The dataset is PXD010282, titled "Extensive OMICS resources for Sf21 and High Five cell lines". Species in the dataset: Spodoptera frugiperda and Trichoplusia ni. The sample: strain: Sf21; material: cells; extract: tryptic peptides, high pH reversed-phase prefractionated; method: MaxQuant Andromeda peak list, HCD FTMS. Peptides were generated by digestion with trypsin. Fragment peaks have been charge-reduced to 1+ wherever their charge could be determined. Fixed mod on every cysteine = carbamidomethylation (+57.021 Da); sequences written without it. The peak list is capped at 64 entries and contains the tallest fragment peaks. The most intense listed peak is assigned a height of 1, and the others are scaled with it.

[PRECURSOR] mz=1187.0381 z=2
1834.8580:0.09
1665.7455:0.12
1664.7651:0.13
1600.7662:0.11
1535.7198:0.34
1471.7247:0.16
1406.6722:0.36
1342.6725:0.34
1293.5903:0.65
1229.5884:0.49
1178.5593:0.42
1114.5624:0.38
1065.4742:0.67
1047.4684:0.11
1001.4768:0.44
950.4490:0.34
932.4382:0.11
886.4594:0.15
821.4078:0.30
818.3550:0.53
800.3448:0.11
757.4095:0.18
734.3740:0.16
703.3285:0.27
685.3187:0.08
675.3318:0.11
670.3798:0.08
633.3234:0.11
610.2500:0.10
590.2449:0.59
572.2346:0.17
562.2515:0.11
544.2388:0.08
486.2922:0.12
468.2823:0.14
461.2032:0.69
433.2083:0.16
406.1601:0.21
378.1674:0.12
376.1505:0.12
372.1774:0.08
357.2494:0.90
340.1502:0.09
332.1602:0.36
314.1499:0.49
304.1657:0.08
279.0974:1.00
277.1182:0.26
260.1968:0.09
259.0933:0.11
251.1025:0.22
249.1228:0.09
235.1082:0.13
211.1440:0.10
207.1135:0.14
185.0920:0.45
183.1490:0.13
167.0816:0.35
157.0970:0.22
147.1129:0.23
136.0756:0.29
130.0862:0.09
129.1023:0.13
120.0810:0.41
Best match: YDVPSFEELDIDESTM[Oxidation]EPLK - 0.99
Modified residues: oxidation on M16; Error: -0.0 ppm; Backbone bonds with an ion: 17 of 19; Protein's organism: Spodoptera frugiperda; Neutral mass: 2372.062 Da; Order not shown by the fragments: Y1-D2, P4-S5
Peak annotations: 147.1129 (y1 +K), 260.1968 (y2 +L), 357.2494 (y3 +P), 486.2922 (y4 +E), 633.3234 (y5 +M[Oxidation]), 734.3740 (y6 +T), 821.4078 (y7 +S), 950.4490 (y8 +E), 1065.4742 (y9 +D), 1178.5593 (y10 +I), 1293.5903 (y11 +D), 1406.6722 (y12 +L), 1535.7198 (y13 +E), 1664.7651 (y14 +E), 279.0974 (b2 +YD), 378.1674 (b3 +V), 562.2515 (b5 +PS), 129.1023 (y1-H2O), 130.0862 (y1-NH3), 468.2823 (y4-H2O), 670.3798 (y6-CH4SO), 757.4095 (y7-CH4SO), 932.4382 (y8-H2O), 1001.4768 (y9-CH4SO), 1047.4684 (y9-H2O), 1114.5624 (y10-CH4SO), 1229.5884 (y11-CH4SO), 1342.6725 (y12-CH4SO), 1471.7247 (y13-CH4SO), 1600.7662 (y14-CH4SO), 1834.8580 (y16-CH4SO), 544.2388 (b5-H2O), 251.1025 (a2), 157.0970 (internal PS-CO), 167.0816 (internal PS-H2O), 183.1490 (internal PL-CO), 185.0920 (internal PS), 207.1135 (internal SF-CO), 211.1440 (internal PL), 235.1082 (internal SF), 249.1228 (internal FE-CO), 259.0933 (internal EE), 277.1182 (internal FE), 314.1499 (internal PSF-H2O), 332.1602 (internal PSF), 372.1774 (internal EEL), 406.1601 (internal FEE), 461.2032 (internal PSFE), 590.2449 (internal PSFEE), 703.3285 (internal PSFEEL), 120.0810 (immonium F), 136.0756 (immonium Y)